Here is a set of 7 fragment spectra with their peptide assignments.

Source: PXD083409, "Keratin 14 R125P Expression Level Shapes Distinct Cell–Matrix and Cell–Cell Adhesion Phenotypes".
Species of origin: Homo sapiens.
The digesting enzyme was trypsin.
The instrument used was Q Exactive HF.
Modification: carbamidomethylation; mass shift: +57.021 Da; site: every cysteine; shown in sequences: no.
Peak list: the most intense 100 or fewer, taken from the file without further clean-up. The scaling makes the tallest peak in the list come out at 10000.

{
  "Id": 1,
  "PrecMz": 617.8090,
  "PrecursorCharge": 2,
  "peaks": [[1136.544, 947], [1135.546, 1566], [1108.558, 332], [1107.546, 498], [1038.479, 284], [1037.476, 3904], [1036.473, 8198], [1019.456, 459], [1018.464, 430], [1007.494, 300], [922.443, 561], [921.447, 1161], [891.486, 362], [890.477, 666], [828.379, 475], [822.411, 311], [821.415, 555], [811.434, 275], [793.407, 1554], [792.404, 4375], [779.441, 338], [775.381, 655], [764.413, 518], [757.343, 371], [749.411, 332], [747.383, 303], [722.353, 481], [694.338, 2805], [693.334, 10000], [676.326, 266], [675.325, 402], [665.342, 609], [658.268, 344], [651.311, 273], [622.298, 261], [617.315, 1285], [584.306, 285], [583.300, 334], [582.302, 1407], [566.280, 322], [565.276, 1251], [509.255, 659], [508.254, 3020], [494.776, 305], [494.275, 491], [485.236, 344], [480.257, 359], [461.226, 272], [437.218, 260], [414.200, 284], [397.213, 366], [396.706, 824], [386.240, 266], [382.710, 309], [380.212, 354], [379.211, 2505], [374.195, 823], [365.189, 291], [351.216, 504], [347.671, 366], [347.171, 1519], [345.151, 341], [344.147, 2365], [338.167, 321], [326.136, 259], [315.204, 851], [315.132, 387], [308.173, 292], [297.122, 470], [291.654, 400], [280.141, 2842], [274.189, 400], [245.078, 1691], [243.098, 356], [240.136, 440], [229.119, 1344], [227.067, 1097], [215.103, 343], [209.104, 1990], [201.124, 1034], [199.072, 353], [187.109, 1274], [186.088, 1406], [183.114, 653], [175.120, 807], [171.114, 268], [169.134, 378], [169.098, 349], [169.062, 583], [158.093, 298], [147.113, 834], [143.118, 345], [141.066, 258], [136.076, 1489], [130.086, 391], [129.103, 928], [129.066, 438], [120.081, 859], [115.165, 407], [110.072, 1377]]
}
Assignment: VEQQKEQM[+15.9949]AK
Match probability: 90%
Modifications: oxidation on M8
Assignments: 129.10 -> y_1-H2O, 130.09 -> y_1-NH3, 147.11 -> y_1, 201.12 -> a_2, 229.12 -> b_2, 365.19 -> y_3, 485.24 -> b_4, 1135.55 -> y_9, 1136.54 -> y_9 isotope

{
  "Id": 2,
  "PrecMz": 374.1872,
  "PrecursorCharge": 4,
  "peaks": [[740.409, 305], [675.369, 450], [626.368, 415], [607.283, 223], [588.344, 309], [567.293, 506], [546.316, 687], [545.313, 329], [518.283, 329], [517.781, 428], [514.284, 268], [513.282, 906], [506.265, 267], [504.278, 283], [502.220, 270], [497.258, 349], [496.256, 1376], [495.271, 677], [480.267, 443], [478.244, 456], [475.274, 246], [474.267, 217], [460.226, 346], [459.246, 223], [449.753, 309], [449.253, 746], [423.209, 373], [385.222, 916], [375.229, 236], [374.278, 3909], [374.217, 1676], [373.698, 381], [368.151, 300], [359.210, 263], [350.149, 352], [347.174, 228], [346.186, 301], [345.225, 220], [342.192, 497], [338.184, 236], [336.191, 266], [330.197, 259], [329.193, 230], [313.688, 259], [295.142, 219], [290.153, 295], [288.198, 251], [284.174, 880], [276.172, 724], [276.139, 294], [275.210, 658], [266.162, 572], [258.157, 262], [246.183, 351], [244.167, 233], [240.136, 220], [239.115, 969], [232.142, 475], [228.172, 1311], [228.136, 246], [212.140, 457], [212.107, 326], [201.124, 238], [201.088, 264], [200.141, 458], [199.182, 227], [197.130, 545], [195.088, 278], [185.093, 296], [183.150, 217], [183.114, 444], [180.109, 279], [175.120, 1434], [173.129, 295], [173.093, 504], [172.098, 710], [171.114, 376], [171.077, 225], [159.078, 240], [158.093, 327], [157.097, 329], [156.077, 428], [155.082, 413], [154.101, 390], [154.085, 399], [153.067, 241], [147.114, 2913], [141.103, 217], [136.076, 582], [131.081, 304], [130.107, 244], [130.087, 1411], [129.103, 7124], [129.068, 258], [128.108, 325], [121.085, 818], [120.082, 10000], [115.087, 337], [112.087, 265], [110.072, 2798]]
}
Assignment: FKM[+15.9949]PSM[+15.9949]NIQTHK
Match probability: 99%
Modifications: oxidation on M3 and oxidation on M6
Assignments: 110.07 -> H immonium, 120.08 -> F immonium, 121.09 -> F immonium isotope, 129.10 -> y_1-H2O, 130.09 -> y_1-NH3, 130.11 -> y_1-H2O isotope, 147.11 -> y_1, 157.10 -> int. PS-CO, 185.09 -> int. PS, 200.14 -> int. NI-CO, 212.11 -> b_3^2, 228.14 -> int. NI, 239.12 -> int. TH, 266.16 -> y_2-H2O, 276.14 -> int. KM[+15.9949], 276.17 -> b_2, 284.17 -> y_2, 295.14 -> b_5-H2O^2, 313.69 -> y_5^2, 359.21 -> b_3-CH4SO, 385.22 -> y_3, 423.21 -> b_3, 460.23 -> int. KM[+15.9949]PS, 495.27 -> y_4-H2O, 496.26 -> y_4-NH3, 497.26 -> y_4-NH3 isotope, 513.28 -> y_4, 514.28 -> y_4 isotope, 626.37 -> y_5, 740.41 -> y_6

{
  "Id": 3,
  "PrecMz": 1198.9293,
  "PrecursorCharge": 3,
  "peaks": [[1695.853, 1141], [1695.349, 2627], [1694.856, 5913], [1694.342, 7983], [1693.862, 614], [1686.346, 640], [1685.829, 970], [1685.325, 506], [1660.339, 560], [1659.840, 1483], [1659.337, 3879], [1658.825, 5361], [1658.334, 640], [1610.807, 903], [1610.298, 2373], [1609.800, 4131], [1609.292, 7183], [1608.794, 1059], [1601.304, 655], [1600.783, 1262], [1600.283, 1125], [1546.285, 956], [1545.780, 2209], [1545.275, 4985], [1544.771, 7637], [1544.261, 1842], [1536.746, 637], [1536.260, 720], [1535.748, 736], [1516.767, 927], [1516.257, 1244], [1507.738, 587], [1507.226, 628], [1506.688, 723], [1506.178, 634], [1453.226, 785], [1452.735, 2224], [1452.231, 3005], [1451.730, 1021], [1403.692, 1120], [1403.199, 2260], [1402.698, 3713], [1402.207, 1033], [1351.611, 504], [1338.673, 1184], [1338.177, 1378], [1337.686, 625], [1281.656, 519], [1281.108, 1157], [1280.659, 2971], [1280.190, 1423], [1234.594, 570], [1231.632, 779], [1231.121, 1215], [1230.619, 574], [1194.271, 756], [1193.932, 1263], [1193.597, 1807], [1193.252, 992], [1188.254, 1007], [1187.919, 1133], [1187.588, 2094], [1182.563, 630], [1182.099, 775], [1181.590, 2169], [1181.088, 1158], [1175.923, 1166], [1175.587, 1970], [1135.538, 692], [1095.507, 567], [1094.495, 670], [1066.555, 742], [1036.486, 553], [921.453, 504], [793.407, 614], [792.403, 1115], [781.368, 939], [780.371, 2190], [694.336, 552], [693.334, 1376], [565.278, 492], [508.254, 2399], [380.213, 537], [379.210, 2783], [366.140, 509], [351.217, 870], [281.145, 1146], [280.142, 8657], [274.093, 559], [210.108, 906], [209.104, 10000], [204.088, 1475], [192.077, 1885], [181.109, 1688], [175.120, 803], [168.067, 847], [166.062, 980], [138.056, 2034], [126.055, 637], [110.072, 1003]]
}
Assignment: AHAVEGQVEDVVGNLRQGTVALQEAQDTMQGTSR
Match probability: 99%
Modifications: none
Assignments: 110.07 -> H immonium, 175.12 -> y_1, 181.11 -> a_2, 209.10 -> b_2, 210.11 -> b_2 isotope, 280.14 -> b_3, 281.15 -> b_3 isotope, 351.22 -> a_4, 379.21 -> b_4, 380.21 -> b_4 isotope, 508.25 -> b_5, 565.28 -> b_6, 693.33 -> b_7, 694.34 -> b_7 isotope, 780.37 -> y_7, 781.37 -> y_7 isotope, 792.40 -> b_8, 793.41 -> b_8 isotope, 921.45 -> b_9, 1036.49 -> b_10, 1094.50 -> y_10, 1095.51 -> y_10 isotope, 1135.54 -> b_11, 1181.09 -> y_22^2, 1181.59 -> y_22^2 isotope, 1182.10 -> y_22^2 2nd isotope, 1193.25 -> precursor-NH3^3, 1193.60 -> precursor-NH3^3 isotope, 1193.93 -> precursor-NH3^3 2nd isotope, 1194.27 -> precursor-NH3^3 3rd isotope, 1230.62 -> y_23^2, 1231.12 -> y_23^2 isotope, 1231.63 -> y_23^2 2nd isotope, 1234.59 -> b_12, 1337.69 -> y_25^2, 1338.18 -> y_25^2 isotope, 1338.67 -> y_25^2 2nd isotope, 1351.61 -> y_12, 1402.21 -> y_26^2, 1451.73 -> y_27^2, 1452.23 -> y_27^2 isotope, 1452.74 -> y_27^2 2nd isotope, 1453.23 -> y_27^2 3rd isotope, 1507.23 -> y_28-NH3^2, 1507.74 -> y_28-NH3^2 isotope, 1535.75 -> y_29-NH3^2, 1536.26 -> y_29-NH3^2 isotope, 1544.26 -> y_29^2, 1600.28 -> y_30-NH3^2, 1600.78 -> y_30-NH3^2 isotope, 1608.79 -> y_30^2, 1658.33 -> y_31^2, 1658.83 -> b_32-NH3^2, 1659.34 -> b_32-NH3^2 isotope, 1659.84 -> b_32-NH3^2 2nd isotope, 1660.34 -> b_32-NH3^2 3rd isotope, 1685.33 -> y_32-NH3^2, 1685.83 -> y_32-NH3^2 isotope, 1693.86 -> y_32^2

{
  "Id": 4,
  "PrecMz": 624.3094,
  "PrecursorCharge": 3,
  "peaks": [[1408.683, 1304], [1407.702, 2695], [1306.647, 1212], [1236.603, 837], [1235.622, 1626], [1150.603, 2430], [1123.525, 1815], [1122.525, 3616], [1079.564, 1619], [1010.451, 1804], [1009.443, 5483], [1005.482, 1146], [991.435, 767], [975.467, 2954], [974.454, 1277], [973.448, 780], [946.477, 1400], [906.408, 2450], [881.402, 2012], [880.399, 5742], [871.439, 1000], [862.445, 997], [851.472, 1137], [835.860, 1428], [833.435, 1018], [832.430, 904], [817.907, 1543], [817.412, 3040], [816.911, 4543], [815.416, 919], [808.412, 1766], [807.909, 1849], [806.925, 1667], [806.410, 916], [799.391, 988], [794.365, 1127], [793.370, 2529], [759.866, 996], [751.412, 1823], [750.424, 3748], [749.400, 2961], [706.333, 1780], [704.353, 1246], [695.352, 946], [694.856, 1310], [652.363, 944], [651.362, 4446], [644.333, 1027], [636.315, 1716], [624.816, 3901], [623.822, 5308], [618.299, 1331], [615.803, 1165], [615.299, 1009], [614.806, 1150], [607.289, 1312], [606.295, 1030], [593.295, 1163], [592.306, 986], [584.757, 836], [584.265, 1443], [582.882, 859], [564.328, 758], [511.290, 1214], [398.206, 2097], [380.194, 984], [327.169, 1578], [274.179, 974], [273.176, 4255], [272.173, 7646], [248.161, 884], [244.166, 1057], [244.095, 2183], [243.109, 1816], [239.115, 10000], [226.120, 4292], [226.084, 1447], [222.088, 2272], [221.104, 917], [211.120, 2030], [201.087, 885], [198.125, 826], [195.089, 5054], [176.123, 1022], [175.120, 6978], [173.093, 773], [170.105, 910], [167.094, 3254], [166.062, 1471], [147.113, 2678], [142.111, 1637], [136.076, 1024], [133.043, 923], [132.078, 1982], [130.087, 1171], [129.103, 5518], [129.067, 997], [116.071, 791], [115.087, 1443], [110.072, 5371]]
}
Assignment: THPQTALLESSCENKR
Match probability: 99%
Modifications: only the fixed ones
Assignments: 110.07 -> H immonium, 133.04 -> C(cam) immonium, 175.12 -> y_1, 176.12 -> y_1 isotope, 211.12 -> a_2, 221.10 -> b_2-H2O, 239.12 -> b_2, 327.17 -> int. PQT, 398.21 -> int. PQTA, 511.29 -> int. PQTAL, 636.32 -> b_6, 704.35 -> y_12^2, 706.33 -> y_5, 749.40 -> b_7, 759.87 -> y_13-NH3^2, 793.37 -> y_6, 807.91 -> y_14-H2O^2, 808.41 -> y_14-H2O^2 isotope, 816.91 -> y_14^2, 817.41 -> y_14^2 isotope, 817.91 -> y_14^2 2nd isotope, 880.40 -> y_7, 881.40 -> y_7 isotope, 991.44 -> y_8-H2O, 1009.44 -> y_8, 1010.45 -> y_8 isotope, 1122.53 -> y_9, 1123.53 -> y_9 isotope, 1235.62 -> y_10, 1306.65 -> y_11, 1407.70 -> y_12

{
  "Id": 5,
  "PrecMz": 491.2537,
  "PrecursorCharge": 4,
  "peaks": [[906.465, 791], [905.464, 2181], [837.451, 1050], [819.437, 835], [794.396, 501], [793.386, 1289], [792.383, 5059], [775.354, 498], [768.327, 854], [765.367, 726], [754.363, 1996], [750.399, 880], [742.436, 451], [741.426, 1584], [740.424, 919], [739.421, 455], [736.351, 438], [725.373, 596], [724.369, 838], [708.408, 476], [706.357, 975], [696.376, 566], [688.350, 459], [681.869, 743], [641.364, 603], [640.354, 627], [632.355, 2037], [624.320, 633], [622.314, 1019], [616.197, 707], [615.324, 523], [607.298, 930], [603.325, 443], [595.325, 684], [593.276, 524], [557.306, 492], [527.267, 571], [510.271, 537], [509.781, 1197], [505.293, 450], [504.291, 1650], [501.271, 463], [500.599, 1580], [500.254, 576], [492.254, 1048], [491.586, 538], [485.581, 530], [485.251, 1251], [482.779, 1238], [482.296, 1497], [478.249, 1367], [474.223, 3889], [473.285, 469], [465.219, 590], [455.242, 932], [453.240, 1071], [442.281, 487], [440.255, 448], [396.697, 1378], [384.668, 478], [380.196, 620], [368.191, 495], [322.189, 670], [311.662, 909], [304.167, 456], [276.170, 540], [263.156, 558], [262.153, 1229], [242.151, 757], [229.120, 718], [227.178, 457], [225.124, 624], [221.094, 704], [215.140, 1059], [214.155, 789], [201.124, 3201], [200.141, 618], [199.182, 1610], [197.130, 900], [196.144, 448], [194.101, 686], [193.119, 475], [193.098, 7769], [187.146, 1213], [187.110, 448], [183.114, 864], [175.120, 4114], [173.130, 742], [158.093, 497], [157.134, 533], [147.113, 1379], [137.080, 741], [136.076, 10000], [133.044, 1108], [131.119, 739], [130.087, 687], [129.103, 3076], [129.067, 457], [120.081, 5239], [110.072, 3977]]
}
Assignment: GYELHGSSLLICQSNKR
Match probability: 99%
Modifications: only the fixed ones
Assignments: 110.07 -> H immonium, 133.04 -> C(cam) immonium, 136.08 -> Y immonium, 137.08 -> Y immonium isotope, 158.09 -> y_1-NH3, 173.13 -> int. SL-CO, 175.12 -> y_1, 183.11 -> int. SL-H2O, 193.10 -> a_2, 194.10 -> a_2 isotope, 199.18 -> int. LL-CO, 201.12 -> int. SL, 221.09 -> b_2, 227.18 -> int. LL, 380.20 -> int. ELH, 396.70 -> y_6^2, 453.24 -> y_7^2, 500.60 -> y_13^3, 501.27 -> y_8-NH3^2, 504.29 -> y_4, 505.29 -> y_4 isotope, 509.78 -> y_8^2, 615.32 -> y_5-NH3, 632.36 -> y_5, 681.87 -> y_12^2, 750.40 -> y_13^2, 775.35 -> y_6-NH3, 792.38 -> y_6, 793.39 -> y_6 isotope, 794.40 -> y_6 2nd isotope, 905.46 -> y_7, 906.47 -> y_7 isotope

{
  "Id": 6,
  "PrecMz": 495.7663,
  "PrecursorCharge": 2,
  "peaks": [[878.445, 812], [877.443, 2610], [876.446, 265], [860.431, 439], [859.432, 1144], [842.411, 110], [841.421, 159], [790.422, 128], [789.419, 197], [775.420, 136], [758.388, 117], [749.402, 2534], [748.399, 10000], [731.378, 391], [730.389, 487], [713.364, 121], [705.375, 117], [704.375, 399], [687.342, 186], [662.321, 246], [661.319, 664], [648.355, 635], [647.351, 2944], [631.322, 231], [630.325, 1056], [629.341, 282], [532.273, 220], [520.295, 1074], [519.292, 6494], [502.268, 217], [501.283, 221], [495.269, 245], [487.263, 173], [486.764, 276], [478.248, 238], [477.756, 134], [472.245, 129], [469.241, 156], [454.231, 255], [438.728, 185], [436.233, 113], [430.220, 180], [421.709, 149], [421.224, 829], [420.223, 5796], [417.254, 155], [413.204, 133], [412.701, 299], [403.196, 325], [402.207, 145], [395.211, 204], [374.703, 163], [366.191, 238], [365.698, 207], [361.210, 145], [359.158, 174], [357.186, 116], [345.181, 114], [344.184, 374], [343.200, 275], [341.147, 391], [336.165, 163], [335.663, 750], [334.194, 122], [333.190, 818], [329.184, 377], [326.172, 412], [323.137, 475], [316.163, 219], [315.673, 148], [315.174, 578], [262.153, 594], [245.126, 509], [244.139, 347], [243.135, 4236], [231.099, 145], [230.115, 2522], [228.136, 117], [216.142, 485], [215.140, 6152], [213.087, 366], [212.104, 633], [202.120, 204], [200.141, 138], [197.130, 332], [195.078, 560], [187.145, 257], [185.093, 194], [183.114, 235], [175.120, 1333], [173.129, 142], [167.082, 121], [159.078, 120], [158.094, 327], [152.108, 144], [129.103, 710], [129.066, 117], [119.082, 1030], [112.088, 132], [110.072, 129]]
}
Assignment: LETQVSASR
Match probability: 99%
Modifications: none
Assignments: 112.09 -> R-NH3 immonium, 158.09 -> y_1-NH3, 159.08 -> int. SA, 175.12 -> y_1, 200.14 -> int. QV-CO, 202.12 -> int. TQ-CO, 212.10 -> int. TQ-H2O, 213.09 -> int. ET-H2O, 215.14 -> a_2, 216.14 -> a_2 isotope, 228.14 -> int. QV, 230.12 -> int. TQ, 231.10 -> int. ET, 243.14 -> b_2, 244.14 -> b_2 isotope, 245.13 -> y_2-NH3, 262.15 -> y_2, 316.16 -> y_3-NH3, 326.17 -> b_3-H2O, 329.18 -> int. TQV, 333.19 -> y_3, 334.19 -> y_3 isotope, 341.15 -> int. ETQ-H2O, 344.18 -> b_3, 345.18 -> int. VSAS, 359.16 -> int. ETQ, 365.70 -> y_7-H2O^2, 366.19 -> y_7-NH3^2, 374.70 -> y_7^2, 403.20 -> y_4-NH3, 420.22 -> y_4, 421.22 -> y_4 isotope, 430.22 -> y_8-H2O^2, 454.23 -> b_4-H2O, 472.25 -> b_4, 486.76 -> precursor-H2O^2, 487.26 -> precursor-H2O^2 isotope, 501.28 -> y_5-H2O, 502.27 -> y_5-NH3, 519.29 -> y_5, 520.30 -> y_5 isotope, 629.34 -> y_6-H2O, 630.33 -> y_6-NH3, 631.32 -> y_6-NH3 isotope, 647.35 -> y_6, 648.36 -> y_6 isotope, 730.39 -> y_7-H2O, 731.38 -> y_7-NH3, 748.40 -> y_7, 749.40 -> y_7 isotope, 859.43 -> y_8-H2O, 860.43 -> y_8-H2O isotope, 877.44 -> y_8, 878.45 -> y_8 isotope

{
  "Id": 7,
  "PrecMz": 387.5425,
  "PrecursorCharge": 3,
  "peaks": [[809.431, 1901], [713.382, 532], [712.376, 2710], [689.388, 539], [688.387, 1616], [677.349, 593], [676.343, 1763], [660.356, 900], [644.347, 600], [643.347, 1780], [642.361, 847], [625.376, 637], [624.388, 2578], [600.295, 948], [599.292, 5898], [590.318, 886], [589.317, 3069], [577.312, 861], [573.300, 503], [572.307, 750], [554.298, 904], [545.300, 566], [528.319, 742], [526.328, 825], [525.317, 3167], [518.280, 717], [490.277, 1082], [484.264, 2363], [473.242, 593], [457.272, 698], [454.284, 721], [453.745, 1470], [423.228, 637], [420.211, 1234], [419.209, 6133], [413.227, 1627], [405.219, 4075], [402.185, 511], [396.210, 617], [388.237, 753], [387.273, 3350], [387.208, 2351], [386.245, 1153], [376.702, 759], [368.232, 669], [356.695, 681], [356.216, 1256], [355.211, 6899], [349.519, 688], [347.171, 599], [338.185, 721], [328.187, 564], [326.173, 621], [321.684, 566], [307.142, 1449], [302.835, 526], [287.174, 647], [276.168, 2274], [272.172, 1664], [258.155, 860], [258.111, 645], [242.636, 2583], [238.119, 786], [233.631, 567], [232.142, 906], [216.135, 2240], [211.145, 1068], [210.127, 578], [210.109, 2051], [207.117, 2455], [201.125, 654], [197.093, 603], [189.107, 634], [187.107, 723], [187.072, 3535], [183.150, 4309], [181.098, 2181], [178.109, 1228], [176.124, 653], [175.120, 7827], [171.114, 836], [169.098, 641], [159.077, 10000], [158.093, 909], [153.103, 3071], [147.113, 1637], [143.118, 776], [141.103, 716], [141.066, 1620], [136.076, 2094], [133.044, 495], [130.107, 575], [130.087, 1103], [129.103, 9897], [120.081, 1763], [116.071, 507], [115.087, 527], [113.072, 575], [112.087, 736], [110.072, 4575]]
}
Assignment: DAASKVAVPM[+15.9949]R
Match probability: 99%
Modifications: oxidation on M10
Assignments: 112.09 -> R-NH3 immonium, 158.09 -> y_1-NH3, 159.08 -> a_2, 175.12 -> y_1, 176.12 -> y_1 isotope, 178.11 -> y_3-CH4SO^2, 187.07 -> b_2, 210.11 -> y_3^2, 258.11 -> b_3, 287.17 -> int. ASK, 355.21 -> y_3-CH4SO, 356.22 -> y_3-CH4SO isotope, 386.25 -> int. ASKV, 402.19 -> y_3-NH3, 419.21 -> y_3, 420.21 -> y_3 isotope, 454.28 -> y_4-CH4SO, 473.24 -> b_5, 518.28 -> y_4, 525.32 -> y_5-CH4SO, 554.30 -> b_6-H2O, 572.31 -> b_6, 589.32 -> y_5, 590.32 -> y_5 isotope, 624.39 -> y_6-CH4SO, 643.35 -> b_7, 644.35 -> b_7 isotope, 688.39 -> y_6, 689.39 -> y_6 isotope